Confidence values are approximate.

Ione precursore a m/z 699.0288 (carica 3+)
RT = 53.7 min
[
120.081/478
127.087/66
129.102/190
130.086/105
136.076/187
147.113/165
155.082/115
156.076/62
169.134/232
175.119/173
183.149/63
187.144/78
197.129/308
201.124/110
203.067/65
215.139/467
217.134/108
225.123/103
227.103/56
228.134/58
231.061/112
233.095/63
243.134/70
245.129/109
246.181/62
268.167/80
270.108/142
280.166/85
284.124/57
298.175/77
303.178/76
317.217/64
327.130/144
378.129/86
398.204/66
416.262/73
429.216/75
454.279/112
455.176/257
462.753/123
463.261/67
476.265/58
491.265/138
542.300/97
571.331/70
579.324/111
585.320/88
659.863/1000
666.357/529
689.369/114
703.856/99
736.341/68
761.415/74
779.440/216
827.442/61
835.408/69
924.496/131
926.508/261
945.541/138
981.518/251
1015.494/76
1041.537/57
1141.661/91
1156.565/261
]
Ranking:
1. FPVTMLPGDGVGPELMHAVK: firm, 99%
PTMs: none
Precursor error: +0.2 ppm
Intensity explained: 35%
Bonds covered: 11 of 19
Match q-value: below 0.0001
Organism: Mus musculus
Cleavage: one end was not made by the enzyme
What each peak is: 120.08 F immonium; 129.10 y1-18; 130.09 y1-17; 147.11 y1; 217.13 a2; 245.13 b2; 246.18 y2; 268.17 LPG internal; 270.11 PGD internal; 280.17 PVT-18 internal; 284.12 GPE internal; 298.18 PVT internal; 317.22 y3; 327.13 PGDG internal; 429.22 PVTM internal; 454.28 y4; 462.75 y8^2; 491.27 y9^2; 542.30 PVTML internal; 585.32 y5; 689.37 b6; 703.86 y14^2; 827.44 y7; 924.50 y8; 981.52 y9; 1015.49 b10

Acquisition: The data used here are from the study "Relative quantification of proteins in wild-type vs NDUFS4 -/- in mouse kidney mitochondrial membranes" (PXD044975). Species: Mus musculus. Recorded for this sample: material: kidney mitochondrial membranes; genotype: wild type; health: healthy; time: age 4-5 weeks. The protein sample was treated with trypsin for digestion. How were the spectra acquired? On Q Exactive HF, using HCD.